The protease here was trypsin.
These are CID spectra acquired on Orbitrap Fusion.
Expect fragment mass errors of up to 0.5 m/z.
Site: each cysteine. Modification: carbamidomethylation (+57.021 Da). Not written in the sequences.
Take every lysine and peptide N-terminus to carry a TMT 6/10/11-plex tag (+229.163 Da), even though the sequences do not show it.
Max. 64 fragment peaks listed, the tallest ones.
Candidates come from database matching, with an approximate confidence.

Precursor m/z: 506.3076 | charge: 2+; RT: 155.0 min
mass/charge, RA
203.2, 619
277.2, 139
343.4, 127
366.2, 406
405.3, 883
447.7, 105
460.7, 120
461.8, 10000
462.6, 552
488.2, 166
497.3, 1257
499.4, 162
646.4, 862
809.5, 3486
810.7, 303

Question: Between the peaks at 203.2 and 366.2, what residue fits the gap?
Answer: The interval measures 163.0 and matches tyrosine (Y), residue mass 163.1.

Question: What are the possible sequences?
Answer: LVGFYLA
Confidence: 0.99
Other contenders: none found

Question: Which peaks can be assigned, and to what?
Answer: y2 (203.2), y3 (366.2), b3 (499.4), b4 (646.4), b5 (809.5), prec-H2O^2 (497.3), b5 M+1 (810.7)